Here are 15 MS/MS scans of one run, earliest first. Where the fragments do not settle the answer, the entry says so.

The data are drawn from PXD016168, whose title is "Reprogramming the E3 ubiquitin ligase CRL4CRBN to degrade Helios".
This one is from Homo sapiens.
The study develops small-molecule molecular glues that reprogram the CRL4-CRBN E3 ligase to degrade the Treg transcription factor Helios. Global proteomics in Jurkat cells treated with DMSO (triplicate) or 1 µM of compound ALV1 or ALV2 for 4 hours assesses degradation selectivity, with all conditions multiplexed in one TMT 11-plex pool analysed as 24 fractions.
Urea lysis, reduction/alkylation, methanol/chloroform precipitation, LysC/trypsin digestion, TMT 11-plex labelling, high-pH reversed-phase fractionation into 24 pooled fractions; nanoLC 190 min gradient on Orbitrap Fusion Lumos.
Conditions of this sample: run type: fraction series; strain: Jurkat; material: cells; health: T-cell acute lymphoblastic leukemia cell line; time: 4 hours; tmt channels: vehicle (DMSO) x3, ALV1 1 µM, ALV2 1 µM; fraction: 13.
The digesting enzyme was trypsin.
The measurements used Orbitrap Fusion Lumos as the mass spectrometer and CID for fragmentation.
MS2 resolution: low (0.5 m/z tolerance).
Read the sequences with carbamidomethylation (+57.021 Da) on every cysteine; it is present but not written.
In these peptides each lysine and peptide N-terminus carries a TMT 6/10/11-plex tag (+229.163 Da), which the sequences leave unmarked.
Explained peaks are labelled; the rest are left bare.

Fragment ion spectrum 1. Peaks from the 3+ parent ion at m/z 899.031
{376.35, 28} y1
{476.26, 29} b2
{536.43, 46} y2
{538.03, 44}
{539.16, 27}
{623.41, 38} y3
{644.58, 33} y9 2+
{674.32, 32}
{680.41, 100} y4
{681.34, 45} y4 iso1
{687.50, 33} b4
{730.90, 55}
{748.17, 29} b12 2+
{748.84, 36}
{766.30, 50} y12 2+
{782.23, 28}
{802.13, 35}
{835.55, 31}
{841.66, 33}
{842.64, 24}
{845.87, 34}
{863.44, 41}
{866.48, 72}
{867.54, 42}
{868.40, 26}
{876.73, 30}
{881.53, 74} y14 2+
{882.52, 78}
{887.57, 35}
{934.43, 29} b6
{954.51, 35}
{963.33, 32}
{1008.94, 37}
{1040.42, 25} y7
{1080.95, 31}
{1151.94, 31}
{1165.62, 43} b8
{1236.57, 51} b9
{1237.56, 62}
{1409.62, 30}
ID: MDPNCSCAAGDSCT(fo)CAGSCK (confidence 0.80)
Observed mass: 2694.071 Da

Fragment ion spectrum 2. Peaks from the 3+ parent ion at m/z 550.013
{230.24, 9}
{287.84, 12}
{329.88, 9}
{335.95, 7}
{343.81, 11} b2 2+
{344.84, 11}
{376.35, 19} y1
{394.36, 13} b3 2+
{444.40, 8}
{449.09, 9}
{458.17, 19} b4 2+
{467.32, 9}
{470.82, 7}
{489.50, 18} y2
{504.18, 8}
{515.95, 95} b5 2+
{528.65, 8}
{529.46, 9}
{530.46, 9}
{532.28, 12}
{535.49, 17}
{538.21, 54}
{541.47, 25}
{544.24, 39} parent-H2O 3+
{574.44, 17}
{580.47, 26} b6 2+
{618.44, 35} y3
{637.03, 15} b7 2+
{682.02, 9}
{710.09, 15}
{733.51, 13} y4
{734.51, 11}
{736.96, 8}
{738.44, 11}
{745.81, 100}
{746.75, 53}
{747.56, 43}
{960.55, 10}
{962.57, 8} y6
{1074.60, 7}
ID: KVTQDELK (confidence 0.99)
Bonds covered: 6 of 7
Taxon: Homo sapiens
Observed mass: 1647.017 Da

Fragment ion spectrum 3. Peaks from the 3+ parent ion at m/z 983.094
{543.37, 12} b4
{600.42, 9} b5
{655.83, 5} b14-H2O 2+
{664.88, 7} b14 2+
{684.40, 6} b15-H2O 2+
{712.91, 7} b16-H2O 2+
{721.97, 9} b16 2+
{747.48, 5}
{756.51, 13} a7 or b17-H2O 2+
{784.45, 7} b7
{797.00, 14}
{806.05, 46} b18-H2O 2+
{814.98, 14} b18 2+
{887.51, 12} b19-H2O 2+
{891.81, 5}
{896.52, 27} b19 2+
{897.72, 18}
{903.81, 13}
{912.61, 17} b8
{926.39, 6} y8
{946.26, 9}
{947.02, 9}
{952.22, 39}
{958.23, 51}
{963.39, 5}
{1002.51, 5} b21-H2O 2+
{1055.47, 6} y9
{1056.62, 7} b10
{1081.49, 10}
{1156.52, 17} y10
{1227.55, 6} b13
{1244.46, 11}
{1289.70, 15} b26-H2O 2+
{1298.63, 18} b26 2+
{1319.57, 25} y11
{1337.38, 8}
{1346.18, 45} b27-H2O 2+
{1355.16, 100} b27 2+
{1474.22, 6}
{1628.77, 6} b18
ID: QGGAGPSQGSGGGTGGSVYTEDNDDDLYG (confidence 0.90)
Bonds covered: 14 of 28
Taxon: Homo sapiens
Observed mass: 2946.260 Da

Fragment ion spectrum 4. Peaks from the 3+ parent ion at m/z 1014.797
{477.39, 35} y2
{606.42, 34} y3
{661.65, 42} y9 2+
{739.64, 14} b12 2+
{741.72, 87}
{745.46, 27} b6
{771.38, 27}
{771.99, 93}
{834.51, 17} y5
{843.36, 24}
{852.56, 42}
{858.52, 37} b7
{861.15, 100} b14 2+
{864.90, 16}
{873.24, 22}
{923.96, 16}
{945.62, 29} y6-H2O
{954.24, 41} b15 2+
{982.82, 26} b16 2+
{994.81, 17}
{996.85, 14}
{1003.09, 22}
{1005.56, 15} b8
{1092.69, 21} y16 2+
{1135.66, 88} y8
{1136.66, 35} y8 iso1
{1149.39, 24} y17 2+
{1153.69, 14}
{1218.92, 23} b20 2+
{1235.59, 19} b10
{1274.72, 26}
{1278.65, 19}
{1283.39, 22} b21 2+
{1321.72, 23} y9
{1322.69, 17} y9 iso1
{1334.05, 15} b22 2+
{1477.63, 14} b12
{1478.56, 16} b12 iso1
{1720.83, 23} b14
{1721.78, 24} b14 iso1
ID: NASDGALM(ox)DDNQNEWGDEDLETK with an M+1 precursor (confidence 0.65); or NASDGALM(ox)DDN(deam)QNEWGDEDLETK (confidence 0.10); or NASDGALM(ox)DDNQN(deam)EWGDEDLETK (confidence 0.05); or NASDGALM(ox)DDNQ(deam)NEWGDEDLETK (confidence 0.05)
The extra dalton could be deamidation or an isotope peak.
Taxon: Homo sapiens
Observed mass: 3041.369 Da (M+1 peak)

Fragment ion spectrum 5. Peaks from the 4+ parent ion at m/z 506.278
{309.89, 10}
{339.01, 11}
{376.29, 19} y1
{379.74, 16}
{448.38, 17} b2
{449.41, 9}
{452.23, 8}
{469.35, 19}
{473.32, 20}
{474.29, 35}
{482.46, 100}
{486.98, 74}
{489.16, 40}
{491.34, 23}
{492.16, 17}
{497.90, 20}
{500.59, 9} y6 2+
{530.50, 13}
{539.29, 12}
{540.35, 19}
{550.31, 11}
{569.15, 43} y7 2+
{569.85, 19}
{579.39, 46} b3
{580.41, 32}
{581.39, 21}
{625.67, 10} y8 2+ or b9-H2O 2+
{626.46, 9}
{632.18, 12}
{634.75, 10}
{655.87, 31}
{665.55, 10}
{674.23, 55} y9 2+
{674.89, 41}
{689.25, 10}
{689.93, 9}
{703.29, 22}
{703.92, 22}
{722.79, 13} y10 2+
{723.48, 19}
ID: FAMPPIHEDHLEK (confidence 0.98)
Bonds covered: 6 of 12
Taxon: Homo sapiens
Observed mass: 2021.083 Da

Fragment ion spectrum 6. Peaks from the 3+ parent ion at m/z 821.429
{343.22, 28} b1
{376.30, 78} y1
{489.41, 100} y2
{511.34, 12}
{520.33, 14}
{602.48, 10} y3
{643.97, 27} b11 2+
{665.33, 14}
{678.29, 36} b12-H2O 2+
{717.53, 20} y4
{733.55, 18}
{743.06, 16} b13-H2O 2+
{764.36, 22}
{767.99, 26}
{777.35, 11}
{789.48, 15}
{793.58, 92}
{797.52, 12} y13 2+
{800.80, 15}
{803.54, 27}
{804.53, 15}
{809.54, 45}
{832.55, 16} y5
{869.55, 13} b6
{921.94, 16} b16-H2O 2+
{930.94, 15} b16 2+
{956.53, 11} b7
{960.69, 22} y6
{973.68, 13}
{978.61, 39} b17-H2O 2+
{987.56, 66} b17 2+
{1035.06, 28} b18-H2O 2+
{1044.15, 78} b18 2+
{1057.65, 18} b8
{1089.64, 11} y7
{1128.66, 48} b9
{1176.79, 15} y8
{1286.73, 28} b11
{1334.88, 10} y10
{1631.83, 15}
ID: LPGQDESTAGTSEQN(deam)DILK (confidence 0.95)
Bonds covered: 13 of 18
Taxon: Homo sapiens
Observed mass: 2461.265 Da

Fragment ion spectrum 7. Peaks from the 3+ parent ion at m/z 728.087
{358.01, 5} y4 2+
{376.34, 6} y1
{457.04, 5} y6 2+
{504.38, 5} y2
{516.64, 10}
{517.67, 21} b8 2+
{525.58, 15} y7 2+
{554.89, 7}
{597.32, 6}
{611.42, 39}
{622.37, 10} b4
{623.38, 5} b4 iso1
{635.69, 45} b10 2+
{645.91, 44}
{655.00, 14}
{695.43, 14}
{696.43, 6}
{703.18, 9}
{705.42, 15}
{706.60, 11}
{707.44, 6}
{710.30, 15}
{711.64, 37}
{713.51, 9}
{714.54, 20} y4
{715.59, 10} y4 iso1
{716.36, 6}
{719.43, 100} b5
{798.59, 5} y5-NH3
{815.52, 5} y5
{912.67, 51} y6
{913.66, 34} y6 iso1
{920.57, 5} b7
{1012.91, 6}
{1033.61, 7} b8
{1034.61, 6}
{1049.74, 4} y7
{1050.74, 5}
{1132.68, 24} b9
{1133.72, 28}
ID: GSTFPSNLVHPTPLQK with an M+1 precursor (confidence 0.99)
Bonds covered: 10 of 15
Taxon: Homo sapiens
Observed mass: 2181.239 Da (M+1 peak)

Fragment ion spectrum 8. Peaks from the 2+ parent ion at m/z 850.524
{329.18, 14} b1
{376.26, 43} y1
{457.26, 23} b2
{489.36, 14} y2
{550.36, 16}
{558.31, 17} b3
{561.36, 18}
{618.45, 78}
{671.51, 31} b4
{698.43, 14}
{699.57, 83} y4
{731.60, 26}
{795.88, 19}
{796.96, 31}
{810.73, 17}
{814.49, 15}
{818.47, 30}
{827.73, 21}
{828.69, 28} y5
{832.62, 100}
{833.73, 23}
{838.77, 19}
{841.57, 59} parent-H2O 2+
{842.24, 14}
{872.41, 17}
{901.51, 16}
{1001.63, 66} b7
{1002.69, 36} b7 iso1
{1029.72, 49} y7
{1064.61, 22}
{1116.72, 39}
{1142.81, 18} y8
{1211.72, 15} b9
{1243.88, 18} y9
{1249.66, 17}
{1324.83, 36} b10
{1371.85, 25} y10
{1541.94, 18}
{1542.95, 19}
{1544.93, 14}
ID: VQTLSNQ(deam)PLLK (confidence 0.80); or VQTLSN(deam)QPLLK (confidence 0.15)
Positional isomers that this scan does not fully resolve.
Taxon: Homo sapiens
Observed mass: 1699.033 Da

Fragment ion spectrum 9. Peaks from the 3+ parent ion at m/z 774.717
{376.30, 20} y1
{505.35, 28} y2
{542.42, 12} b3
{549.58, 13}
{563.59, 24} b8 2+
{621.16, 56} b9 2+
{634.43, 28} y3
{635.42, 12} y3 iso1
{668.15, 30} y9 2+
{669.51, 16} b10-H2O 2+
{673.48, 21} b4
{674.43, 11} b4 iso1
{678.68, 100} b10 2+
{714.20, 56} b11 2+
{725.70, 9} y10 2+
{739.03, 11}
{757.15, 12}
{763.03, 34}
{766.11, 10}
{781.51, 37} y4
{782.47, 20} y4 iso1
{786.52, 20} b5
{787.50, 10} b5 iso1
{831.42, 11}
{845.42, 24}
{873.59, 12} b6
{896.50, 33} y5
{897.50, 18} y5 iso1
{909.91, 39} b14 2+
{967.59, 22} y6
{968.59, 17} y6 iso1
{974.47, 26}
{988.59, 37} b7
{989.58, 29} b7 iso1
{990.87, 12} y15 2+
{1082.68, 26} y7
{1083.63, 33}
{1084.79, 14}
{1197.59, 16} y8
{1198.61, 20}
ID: LAQMISDHN(deam)DADFEEK (confidence 0.98)
Bonds covered: 14 of 15
Taxon: Homo sapiens
Observed mass: 2321.129 Da

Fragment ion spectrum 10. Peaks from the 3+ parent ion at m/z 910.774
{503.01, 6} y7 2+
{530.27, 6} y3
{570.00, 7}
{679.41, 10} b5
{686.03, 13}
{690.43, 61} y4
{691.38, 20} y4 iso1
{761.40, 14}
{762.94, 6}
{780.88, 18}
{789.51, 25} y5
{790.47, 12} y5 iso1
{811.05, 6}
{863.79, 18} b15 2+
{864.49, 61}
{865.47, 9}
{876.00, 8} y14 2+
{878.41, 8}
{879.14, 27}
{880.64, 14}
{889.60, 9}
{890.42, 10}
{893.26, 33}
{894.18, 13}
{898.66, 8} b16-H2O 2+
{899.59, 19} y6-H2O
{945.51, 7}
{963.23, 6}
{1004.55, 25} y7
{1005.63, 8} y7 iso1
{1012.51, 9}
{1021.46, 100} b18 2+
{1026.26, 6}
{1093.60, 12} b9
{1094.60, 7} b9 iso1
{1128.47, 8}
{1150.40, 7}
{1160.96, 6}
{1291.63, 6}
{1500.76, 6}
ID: TGGAYGEDLGADYNLSQVCD(-h2o)GK (confidence 0.40)
Observed mass: 2729.300 Da

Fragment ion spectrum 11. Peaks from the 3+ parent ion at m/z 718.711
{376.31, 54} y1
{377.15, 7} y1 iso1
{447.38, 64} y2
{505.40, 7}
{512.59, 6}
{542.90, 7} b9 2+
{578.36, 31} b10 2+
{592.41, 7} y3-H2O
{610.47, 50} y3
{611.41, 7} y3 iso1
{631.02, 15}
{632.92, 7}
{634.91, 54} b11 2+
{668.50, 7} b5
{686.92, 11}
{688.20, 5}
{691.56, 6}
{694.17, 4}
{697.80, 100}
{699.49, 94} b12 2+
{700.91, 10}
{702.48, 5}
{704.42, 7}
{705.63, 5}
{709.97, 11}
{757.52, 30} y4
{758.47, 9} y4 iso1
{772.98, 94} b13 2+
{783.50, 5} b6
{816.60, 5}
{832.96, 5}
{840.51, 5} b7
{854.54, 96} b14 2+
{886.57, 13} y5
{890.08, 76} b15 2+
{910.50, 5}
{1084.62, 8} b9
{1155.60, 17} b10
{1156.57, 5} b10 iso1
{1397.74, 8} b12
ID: PGGQVDGDEALEFYAK (confidence 0.99)
Bonds covered: 10 of 15
Taxon: Homo sapiens
Observed mass: 2153.111 Da

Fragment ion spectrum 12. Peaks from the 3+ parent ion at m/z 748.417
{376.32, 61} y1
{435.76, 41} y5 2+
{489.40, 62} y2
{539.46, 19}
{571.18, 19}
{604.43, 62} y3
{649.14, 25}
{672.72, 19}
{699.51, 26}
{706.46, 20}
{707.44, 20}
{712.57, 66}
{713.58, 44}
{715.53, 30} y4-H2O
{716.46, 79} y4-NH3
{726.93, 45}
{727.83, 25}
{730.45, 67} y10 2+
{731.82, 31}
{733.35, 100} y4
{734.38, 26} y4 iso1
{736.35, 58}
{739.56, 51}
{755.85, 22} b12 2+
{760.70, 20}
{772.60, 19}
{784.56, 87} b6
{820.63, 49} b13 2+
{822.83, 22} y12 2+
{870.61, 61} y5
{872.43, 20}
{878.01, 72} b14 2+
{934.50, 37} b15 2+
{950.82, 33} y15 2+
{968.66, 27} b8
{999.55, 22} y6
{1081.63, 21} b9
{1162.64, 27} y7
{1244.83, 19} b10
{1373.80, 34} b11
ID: LAS(fo)ALAPSIYEHEDIK (confidence 0.85)
Bonds covered: 11 of 15
Taxon: Homo sapiens
Observed mass: 2242.229 Da

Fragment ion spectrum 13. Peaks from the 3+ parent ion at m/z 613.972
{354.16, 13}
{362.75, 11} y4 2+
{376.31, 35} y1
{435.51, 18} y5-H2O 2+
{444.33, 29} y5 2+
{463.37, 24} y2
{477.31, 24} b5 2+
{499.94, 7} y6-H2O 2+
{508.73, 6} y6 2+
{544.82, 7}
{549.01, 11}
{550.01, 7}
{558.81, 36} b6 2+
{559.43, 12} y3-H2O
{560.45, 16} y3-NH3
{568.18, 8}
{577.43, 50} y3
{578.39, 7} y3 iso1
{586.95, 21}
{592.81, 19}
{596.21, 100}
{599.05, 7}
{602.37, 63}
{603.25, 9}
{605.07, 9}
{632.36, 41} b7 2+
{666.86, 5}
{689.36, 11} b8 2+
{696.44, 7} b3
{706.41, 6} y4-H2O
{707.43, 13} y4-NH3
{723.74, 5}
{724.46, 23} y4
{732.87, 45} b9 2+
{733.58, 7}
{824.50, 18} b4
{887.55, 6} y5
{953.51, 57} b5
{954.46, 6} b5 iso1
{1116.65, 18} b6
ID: TW(diox)FQEYM(ox)NSK (confidence 0.90)
Bonds covered: 7 of 9
Taxon: Homo sapiens
Observed mass: 1838.894 Da

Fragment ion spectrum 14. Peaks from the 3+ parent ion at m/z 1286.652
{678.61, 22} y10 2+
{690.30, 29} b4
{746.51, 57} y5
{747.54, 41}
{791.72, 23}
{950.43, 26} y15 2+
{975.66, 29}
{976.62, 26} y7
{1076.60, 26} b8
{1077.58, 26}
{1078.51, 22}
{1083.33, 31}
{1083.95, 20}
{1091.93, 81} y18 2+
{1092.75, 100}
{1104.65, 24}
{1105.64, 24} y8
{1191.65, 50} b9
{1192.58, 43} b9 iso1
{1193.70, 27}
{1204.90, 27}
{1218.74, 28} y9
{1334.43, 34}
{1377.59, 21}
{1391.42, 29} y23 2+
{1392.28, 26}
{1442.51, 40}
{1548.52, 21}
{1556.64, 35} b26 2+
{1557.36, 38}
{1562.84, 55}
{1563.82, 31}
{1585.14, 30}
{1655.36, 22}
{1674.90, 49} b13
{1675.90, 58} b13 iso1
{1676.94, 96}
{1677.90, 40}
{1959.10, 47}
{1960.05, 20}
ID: NCSVTGIDDLEQIPADTTDINHLETQ(deam)PVSSK with an M+1 precursor (confidence 0.55); or NCSVTGIDDLEQIPADTTDINHLETQPVSSK with an M+2 precursor (confidence 0.25); or NCSVTGIDDLEQIPADTTDIN(deam)HLETQPVSSK with an M+1 precursor (confidence 0.05)
The extra dalton could be deamidation or an isotope peak.
Taxon: Homo sapiens
Observed mass: 3856.934 Da (M+1 peak)

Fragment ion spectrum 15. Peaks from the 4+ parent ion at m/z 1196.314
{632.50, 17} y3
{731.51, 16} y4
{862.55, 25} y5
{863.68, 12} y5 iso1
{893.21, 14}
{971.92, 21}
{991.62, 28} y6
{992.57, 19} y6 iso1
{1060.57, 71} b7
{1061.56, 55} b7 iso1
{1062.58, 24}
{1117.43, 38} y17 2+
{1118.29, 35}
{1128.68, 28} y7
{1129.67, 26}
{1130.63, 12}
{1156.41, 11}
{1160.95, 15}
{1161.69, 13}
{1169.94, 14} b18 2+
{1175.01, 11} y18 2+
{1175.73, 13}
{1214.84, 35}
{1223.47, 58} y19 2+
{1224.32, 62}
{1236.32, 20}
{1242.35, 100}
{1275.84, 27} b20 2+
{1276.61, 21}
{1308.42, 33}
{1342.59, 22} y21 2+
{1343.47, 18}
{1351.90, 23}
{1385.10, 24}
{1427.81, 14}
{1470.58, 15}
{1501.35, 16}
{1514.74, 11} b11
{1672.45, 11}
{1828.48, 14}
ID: NLNMENDPNNEEIDEVTHPN(deam)GNYDTELQALHEMVQQK (confidence 0.60); or NLNMENDPNNEEIDEVTHPNGNYDTELQ(deam)ALHEMVQQK (confidence 0.05)
Positional isomers that this scan does not fully resolve.
Observed mass: 4781.227 Da